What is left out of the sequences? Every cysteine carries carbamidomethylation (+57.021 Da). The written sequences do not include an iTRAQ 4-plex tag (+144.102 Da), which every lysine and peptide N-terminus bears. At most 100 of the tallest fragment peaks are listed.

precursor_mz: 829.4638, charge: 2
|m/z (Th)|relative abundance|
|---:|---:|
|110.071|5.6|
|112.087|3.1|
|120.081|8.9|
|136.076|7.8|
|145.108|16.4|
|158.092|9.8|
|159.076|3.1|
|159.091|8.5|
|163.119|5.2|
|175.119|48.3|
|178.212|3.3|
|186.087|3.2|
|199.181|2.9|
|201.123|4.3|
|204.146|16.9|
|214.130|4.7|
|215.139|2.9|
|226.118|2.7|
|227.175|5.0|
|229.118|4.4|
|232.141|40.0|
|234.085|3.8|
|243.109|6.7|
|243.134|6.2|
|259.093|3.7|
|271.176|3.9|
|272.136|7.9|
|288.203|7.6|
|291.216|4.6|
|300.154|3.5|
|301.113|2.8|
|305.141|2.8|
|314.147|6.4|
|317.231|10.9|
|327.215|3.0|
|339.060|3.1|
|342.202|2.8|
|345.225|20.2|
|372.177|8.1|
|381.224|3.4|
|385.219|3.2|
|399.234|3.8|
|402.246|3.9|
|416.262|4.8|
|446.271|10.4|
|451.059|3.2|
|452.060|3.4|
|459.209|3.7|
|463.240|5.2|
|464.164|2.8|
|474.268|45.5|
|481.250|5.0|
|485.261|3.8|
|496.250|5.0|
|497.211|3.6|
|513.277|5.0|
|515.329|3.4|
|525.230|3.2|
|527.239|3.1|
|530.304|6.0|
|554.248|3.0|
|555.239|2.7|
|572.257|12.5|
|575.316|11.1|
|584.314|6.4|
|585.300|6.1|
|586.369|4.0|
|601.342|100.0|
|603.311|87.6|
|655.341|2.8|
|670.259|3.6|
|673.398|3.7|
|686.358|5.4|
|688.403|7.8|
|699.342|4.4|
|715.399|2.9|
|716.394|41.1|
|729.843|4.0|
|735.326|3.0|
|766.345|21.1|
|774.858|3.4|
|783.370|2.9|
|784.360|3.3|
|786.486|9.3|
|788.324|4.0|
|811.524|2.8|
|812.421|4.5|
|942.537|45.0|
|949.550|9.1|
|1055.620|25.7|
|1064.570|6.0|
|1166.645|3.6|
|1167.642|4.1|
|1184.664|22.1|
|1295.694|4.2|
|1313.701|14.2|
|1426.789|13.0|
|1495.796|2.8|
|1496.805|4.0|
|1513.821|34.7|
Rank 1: SLEELLLDANQLR
Confidence: very high
PTMs: only the fixed ones; Theoretical neutral mass: 1656.9168 Da; Intensity explained: 72%; Bonds covered: 10 of 12; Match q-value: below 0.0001
Annotation: 112.087 -> imm. R-NH3; 145.108 -> tag ion; 158.092 -> y1-NH3+; 175.119 -> y1+; 186.087 -> internal AN; 199.181 -> internal LL-CO; 201.123 -> internal LD-CO; 204.146 -> a1+; 215.139 -> internal LE-CO; 227.175 -> internal LL; 229.118 -> internal LD; 232.141 -> b1+; 243.109 -> internal NQ; 243.134 -> internal LE; 259.093 -> internal EE; 271.176 -> y2-NH3+; 288.203 -> y2+; 300.154 -> internal LDA; 301.113 -> internal DAN; 314.147 -> internal ANQ; 317.231 -> a2+; 327.215 -> b2-H2O+; 342.202 -> internal LLD; 345.225 -> b2+; 372.177 -> internal LEE; 399.234 -> y3-NH3+; 416.262 -> y3+; 446.271 -> a3+; 474.268 -> b3+; 485.261 -> internal LEEL; 513.277 -> y4-NH3+; 530.304 -> y4+; 575.316 -> a4+; 584.314 -> y5-NH3+; 585.300 -> b4-H2O+; 601.342 -> y5+; 603.311 -> b4+; 688.403 -> a5+; 699.342 -> y6-NH3+; 716.394 -> b5+; 812.421 -> y7-NH3+; 942.537 -> y8+; 1055.620 -> y9+; 1166.645 -> y10-H2O+; 1167.642 -> y10-NH3+; 1184.664 -> y10+; 1295.694 -> y11-H2O+; 1313.701 -> y11+; 1426.789 -> y12+

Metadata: organism=Mus musculus. Cmtm4 knockout mice made by CRISPR-Cas9 show male infertility. Sperm proteins from pooled knockout and wild-type mice were compared by iTRAQ-labelled quantitative proteomics. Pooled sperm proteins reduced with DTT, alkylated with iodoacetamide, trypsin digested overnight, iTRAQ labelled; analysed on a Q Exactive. Conditions of this sample: material: sperm; itraq mix: Cmtm4 knockout and wild type. The protease here was trypsin. Source instrument: Q Exactive.